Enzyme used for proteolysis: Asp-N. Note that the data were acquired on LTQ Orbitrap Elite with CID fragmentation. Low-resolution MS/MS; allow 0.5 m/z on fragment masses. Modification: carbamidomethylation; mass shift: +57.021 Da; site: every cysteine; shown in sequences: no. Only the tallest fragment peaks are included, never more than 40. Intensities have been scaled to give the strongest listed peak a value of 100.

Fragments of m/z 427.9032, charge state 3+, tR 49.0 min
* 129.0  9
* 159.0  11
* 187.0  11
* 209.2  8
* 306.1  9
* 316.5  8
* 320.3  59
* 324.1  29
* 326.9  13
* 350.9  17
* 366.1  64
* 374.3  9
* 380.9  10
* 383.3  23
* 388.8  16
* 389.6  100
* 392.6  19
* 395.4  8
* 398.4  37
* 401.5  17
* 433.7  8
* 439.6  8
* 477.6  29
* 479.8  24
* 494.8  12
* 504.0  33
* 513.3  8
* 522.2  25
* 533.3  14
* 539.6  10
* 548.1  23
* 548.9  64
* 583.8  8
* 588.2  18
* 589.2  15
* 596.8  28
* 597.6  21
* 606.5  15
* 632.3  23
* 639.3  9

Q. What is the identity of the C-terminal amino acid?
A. A = alanine.

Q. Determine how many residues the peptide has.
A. Peptide length = 11 residues.

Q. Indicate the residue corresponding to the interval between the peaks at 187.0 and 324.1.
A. Between the peaks lies a gap of 137.1, matching histidine (H), for which the residue mass is 137.1.

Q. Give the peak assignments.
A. 159.0 is imm W; 187.0 is b2; 306.1 is b3-H2O; 320.3 is y8+++; 324.1 is b3; 366.1 is y9+++ or b7-H2O++; 380.9 is y6++; 389.6 is y10+++; 398.4 is b10+++; 439.6 is b8++; 479.8 is y8++; 504.0 is b9++; 522.2 is b5; 533.3 is y4; 583.8 is y10++; 596.8 is b10++; 632.3 is y5

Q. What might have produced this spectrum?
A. DAHVVKVKEWA [99%]